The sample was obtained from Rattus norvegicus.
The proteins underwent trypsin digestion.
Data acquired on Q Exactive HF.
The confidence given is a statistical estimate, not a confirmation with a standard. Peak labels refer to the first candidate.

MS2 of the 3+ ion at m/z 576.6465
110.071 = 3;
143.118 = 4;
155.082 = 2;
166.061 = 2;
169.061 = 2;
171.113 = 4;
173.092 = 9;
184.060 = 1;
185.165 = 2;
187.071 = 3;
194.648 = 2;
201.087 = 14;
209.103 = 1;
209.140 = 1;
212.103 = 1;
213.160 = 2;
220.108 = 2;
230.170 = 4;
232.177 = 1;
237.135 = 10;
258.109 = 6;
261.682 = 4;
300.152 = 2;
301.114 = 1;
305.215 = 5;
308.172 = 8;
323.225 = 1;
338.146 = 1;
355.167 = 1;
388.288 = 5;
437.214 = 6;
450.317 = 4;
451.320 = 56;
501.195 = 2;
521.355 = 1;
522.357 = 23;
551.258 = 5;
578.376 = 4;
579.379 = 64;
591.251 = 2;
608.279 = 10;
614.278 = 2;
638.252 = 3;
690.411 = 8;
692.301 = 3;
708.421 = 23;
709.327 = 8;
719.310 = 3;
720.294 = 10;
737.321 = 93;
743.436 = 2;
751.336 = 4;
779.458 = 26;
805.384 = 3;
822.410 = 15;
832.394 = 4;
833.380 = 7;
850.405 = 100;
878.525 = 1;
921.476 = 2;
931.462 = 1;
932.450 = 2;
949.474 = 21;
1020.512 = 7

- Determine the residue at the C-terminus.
  Lysine, written K.

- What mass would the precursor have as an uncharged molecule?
  Take the m/z, subtract 1.00728, multiply what remains by 3, and you get 1726.918 Da.

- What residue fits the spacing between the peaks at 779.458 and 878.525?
  It works out to 99.067, which fits valine (V) (residue mass 99.068).

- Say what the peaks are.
  451.320: y1, 522.357: y2, 261.682: y2++, 579.379: y3, 708.421: y4, 779.458: y5, 878.525: y6, 237.135: b2, 308.172: b3, 437.214: b4, 551.258: b5, 608.279: b6, 737.321: b7, 850.405: b8, 949.474: b9, 1020.512: b10, 690.411: y4-H2O, 591.251: b6-NH3, 719.310: b7-H2O, 720.294: b7-NH3, 832.394: b8-H2O, 833.380: b8-NH3, 931.462: b9-H2O, 932.450: b9-NH3, 209.140: a2, 709.327: a7, 822.410: a8, 921.476: a9, 143.118: int VA-CO, 169.061: int GE-H2O, 171.113: int VA, 173.092: int AE-CO, 185.165: int LV-CO, 187.071: int GE, 201.087: int AE, 209.103: int HA, 213.160: int LV, 258.109: int AEG, 301.114: int ENG, 338.146: int HAE, 110.071: imm. H, 305.215: tag ion

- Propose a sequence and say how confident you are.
    VHAENGELVAEGAK[TMTpro] 99%